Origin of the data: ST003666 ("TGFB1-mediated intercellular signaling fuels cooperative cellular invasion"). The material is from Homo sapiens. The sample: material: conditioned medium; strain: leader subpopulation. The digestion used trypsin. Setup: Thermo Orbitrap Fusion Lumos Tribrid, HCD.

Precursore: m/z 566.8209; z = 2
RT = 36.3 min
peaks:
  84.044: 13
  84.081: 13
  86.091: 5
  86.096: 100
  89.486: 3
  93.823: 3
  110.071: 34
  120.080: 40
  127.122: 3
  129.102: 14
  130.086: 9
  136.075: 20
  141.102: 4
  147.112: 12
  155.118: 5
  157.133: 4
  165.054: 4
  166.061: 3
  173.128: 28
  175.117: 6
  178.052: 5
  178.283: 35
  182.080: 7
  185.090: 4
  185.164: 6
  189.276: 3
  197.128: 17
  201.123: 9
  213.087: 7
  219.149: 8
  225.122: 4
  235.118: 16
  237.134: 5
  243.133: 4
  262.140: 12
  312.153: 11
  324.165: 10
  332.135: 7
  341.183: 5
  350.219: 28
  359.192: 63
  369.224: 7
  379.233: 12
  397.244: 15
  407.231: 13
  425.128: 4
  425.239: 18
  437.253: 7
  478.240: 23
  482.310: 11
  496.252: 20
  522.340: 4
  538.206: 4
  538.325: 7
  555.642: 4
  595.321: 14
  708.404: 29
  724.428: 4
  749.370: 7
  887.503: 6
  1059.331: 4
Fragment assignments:
  147.112 y_1 +K
  262.140 y_2 +D
  359.192 y_3 +P
  496.252 y_4 +H
  595.321 y_5 +V
  708.404 y_6 +L
  225.122 b_2 +[Gln->pyro-Glu]-QL
  312.153 b_3 +S
  425.239 b_4 +I
  538.325 b_5 +L
  129.102 y_1-H2O
  130.086 y_1-NH3
  341.183 y_3-H2O
  478.240 y_4-H2O
  407.231 b_4-H2O
  84.044 a_1
  197.128 a_2
  397.244 a_4
  173.128 int(LS-CO)
  185.090 int(PD-CO)
  201.123 int(LS)
  213.087 int(PD)
  235.118 int(HP)
  237.134 int(VH)
  350.219 int(LVH)
  84.081 imm(K-NH3)
  86.096 imm(L/I)
  110.071 imm(H)
Peptide matches:
* [Gln->pyro-Glu]-QLSILVHPDK (prob. 0.99)
Calculated mass: 1131.6288 Da
Intensity explained: 68%
Cleavages seen: 8 of 9
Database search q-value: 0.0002
Protein match: DnaJ homolog subfamily C member 8 (DNAJC8, O75937)
Position in protein: 79-88
Protein's organism: Homo sapiens
Precursor neutral mass: 1131.627 Da